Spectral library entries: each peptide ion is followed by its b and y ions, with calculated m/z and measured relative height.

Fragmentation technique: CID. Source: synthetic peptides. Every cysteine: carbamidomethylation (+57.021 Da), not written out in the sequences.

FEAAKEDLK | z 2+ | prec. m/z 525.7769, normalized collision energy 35
    260.197 (61) y_2
    277.118 (16) b_2
    348.155 (6) b_3
    375.224 (3) y_3
    387.721 (15) y_7 2+
    419.193 (3) b_4
    452.724 (4) b_8 2+
    504.266 (5) y_4
    547.287 (1) b_5
    632.361 (7) y_5
    676.330 (3) b_6
    703.398 (10) y_6
    774.436 (36) y_7
    791.357 (100) b_7
    903.478 (2) y_8
    904.441 (7) b_8

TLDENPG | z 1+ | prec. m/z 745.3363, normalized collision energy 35
    287.135 (5) y_3
    330.166 (4) b_3
    416.178 (1) y_4
    459.209 (3) b_4
    531.205 (4) y_5
    573.251 (100) b_5
    670.304 (7) b_6

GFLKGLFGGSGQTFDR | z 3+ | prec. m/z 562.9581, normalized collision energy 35
    205.097 (11) b_2
    290.146 (11) y_2
    318.181 (11) b_3
    333.664 (11) y_5 2+
    362.175 (11) y_6 2+
    405.691 (17) y_7 2+
    434.201 (11) y_8 2+
    437.214 (67) y_3
    439.250 (11) b_9 2+
    446.276 (11) b_4
    462.712 (28) y_9 2+
    482.766 (39) b_10 2+
    511.277 (28) b_11 2+
    536.246 (28) y_10 2+
    538.262 (100) y_4
    575.306 (28) b_12 2+
    616.382 (56) b_6
    621.299 (17) y_12 2+
    625.830 (67) b_13 2+
    666.321 (39) y_5
    685.347 (17) y_13 2+
    699.364 (11) b_14 2+
    723.342 (39) y_6
    741.889 (33) y_14 2+
    756.878 (17) b_15 2+
    763.450 (39) b_7
    810.374 (6) y_7
    820.472 (22) b_8
    877.493 (22) b_9
    964.525 (17) b_10
    1021.547 (11) b_11

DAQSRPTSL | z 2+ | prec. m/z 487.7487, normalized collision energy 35
    187.071 (14) b_2
    219.134 (26) y_2
    287.171 (2) y_5 2+
    315.130 (24) b_3
    320.182 (3) y_3
    330.687 (1) y_6 2+
    378.685 (2) b_7 2+
    394.717 (87) y_7 2+
    402.162 (9) b_4
    417.234 (100) y_4
    422.201 (68) b_8 2+
    430.235 (11) y_8 2+
    558.263 (98) b_5
    573.336 (22) y_5
    655.316 (2) b_6
    660.367 (74) y_6
    756.363 (20) b_7
    788.426 (15) y_7
    843.396 (9) b_8
    859.463 (1) y_8